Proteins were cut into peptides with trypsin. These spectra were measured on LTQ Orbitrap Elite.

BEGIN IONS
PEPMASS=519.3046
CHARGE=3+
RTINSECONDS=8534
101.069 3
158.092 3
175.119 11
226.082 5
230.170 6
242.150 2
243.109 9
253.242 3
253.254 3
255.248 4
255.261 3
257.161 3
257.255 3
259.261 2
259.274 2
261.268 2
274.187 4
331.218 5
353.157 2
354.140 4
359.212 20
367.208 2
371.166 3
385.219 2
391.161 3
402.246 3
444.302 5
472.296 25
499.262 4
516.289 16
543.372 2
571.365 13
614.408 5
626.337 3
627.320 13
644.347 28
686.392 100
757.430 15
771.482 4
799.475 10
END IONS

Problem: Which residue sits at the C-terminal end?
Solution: R (arginine).

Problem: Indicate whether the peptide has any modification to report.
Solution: Yes, the following: a TMT 6/10/11-plex tag on the N-terminus.

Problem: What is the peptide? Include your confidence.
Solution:
#1 [+229.1629]-ELVDILQNQVR [0.99]

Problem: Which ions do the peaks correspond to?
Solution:
mz,ion
175.119,y1
274.187,y2
402.246,y3
516.289,y4
644.347,y5
757.430,y6
359.212,b1
472.296,b2
571.365,b3
686.392,b4
799.475,b5
158.092,y1-NH3
257.161,y2-NH3
385.219,y3-NH3
499.262,y4-NH3
627.320,y5-NH3
331.218,a1
444.302,a2
543.372,a3
771.482,a5
242.150,int. LQ
243.109,int. QN
371.166,int. QNQ
230.170,whole tag

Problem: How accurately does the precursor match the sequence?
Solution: We calculate m/z 519.3050, so the error is -0.8 ppm.